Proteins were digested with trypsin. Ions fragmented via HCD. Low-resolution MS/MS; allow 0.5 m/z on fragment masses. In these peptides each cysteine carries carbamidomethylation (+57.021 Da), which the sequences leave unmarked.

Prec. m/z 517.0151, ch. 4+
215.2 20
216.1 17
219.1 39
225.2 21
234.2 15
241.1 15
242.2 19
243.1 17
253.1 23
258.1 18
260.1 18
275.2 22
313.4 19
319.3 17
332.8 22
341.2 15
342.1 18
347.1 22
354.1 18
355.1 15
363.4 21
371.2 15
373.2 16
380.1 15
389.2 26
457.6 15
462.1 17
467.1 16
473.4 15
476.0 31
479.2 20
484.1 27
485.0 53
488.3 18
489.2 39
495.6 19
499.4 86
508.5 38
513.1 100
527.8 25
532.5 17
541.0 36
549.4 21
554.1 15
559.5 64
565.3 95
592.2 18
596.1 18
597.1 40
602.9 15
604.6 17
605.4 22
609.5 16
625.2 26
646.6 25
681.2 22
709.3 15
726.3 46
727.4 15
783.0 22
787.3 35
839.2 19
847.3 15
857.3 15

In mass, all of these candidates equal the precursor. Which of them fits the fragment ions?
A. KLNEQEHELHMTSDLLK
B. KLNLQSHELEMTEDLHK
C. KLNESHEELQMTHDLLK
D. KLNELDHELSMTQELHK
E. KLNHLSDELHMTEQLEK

(C)
Matched ions (b and y): 11 for A, 6 for B, 22 for C, 6 for D and 11 for E.

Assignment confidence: 99%
Annotated peaks: 242.2 is b2 or y2-H2O, 260.1 is y2, 373.2 is y3, 467.1 is b4-H2O, 484.1 is b8^2 or y8-H2O^2, 485.0 is b4, 488.3 is y4, 541.0 is b9^2, 604.6 is b10^2, 625.2 is y5, 709.3 is b6, 726.3 is y6, 727.4 is y6 iso1, 857.3 is y7